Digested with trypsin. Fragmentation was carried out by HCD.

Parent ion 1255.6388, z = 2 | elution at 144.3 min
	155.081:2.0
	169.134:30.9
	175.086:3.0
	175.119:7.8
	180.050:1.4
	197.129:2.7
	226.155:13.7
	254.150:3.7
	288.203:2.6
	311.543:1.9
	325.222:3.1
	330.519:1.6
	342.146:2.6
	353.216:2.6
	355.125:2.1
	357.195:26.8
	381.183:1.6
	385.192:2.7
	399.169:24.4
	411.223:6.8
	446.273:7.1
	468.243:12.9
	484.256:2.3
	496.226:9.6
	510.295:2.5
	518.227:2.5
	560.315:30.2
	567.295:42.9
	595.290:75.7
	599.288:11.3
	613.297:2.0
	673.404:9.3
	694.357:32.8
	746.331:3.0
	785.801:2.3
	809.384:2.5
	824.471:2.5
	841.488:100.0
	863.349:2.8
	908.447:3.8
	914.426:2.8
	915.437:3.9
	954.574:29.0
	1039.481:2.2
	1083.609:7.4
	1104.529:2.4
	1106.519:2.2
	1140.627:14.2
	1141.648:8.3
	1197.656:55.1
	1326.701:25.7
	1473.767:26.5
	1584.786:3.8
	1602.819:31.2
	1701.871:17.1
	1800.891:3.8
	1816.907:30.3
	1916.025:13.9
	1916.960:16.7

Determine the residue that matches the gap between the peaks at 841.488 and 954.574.
It works out to 113.086, which fits leucine or isoleucine (L/I) (residue mass 113.084).

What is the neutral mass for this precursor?
M = (m/z − 1.00728) × 2 = 2509.263 Da.

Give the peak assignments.
y8 = 841.488, b6 = 595.290, y12 = 1197.656, a6 = 567.295, b7 = 694.357, y15 = 1602.819, int(PV-CO) = 169.134, y17 = 1816.907, y5 = 560.315, y9 = 954.574, y14 = 1473.767, y13 = 1326.701, b4 = 399.169, y16 = 1701.871, y11 = 1140.627, b5 = 496.226, y6 = 673.404, y1 = 175.119, y10 = 1083.609, y4 = 446.273, int(PVVD) = 411.223, b9 = 908.447, y15-H2O = 1584.786, int(GPV) = 254.150, int(PV) = 197.129, int(VMGP) = 385.192, b3 = 342.146, int(GPVV) = 353.216, y2 = 288.203, b8 = 809.384, int(GP) = 155.081

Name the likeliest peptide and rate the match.
(-17.03)-QVMGPVVDVEFEGGELPAINSALR
Confidence: very high, 99%

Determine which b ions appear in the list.
b3, b4, b5, b6, b7, b8 and b9.

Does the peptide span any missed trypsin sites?
The peptide contains none.

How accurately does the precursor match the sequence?
The calculated m/z is 1255.6334, so the error is +4.3 ppm.